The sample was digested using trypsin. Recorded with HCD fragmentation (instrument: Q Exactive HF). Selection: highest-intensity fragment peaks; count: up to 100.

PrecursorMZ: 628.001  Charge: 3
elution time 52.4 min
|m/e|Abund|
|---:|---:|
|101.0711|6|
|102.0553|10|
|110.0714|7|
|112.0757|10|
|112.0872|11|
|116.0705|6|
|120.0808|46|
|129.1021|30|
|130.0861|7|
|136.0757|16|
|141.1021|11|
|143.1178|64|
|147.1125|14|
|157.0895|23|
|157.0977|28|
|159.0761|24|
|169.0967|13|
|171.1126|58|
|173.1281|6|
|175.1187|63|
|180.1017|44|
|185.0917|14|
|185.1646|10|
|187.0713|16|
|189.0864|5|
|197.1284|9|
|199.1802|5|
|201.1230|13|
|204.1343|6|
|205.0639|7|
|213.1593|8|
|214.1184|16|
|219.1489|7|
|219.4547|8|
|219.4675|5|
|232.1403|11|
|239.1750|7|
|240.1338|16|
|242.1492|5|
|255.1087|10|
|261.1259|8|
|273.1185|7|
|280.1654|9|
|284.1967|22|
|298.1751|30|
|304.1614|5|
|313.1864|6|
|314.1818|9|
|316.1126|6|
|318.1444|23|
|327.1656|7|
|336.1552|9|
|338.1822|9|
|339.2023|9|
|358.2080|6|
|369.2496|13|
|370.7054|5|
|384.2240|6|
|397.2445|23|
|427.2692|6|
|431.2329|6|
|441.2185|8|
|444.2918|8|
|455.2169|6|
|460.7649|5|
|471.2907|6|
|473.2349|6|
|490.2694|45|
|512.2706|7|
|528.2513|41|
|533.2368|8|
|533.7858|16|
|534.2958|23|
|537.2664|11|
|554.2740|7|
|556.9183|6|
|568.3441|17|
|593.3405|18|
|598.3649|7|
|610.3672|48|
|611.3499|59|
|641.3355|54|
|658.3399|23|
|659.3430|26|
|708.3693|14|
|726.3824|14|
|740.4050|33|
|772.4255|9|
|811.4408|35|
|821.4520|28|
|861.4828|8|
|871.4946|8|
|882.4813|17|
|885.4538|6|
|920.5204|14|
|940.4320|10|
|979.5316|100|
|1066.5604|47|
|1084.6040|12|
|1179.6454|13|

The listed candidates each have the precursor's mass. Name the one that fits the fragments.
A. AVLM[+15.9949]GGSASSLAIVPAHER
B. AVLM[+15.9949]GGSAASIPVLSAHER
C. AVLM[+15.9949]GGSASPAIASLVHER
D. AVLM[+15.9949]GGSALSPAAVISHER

AVLM[+15.9949]GGSALSPAAVISHER, option D. b and y ions with a match: 10 for A, 9 for B, 11 for C and 18 for D.

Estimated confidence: high
Peak assignments:
mz,ion
175.1187,y1+
304.1614,y2+
441.2185,y3+
528.2513,y4+
641.3355,y5+
740.4050,y6+
370.7054,y6++
811.4408,y7+
882.4813,y8+
979.5316,y9+
490.2694,y9++
1066.5604,y10+
533.7858,y10++
1179.6454,y11+
726.3824,y15++
171.1126,b2+
284.1967,b3+
431.2329,b4+
885.4538,b10-H2O+
143.1178,a2+
240.1338,int(PAA)
242.1492,int(AAV)
273.1185,int(GGSA)
280.1654,int(LSP-H2O)
298.1751,int(LSP)
327.1656,int(SPAA)
338.1822,int(ISH)
339.2023,int(PAAV)
102.0553,Imm-E
110.0714,Imm-H
112.0872,Imm-R-NH3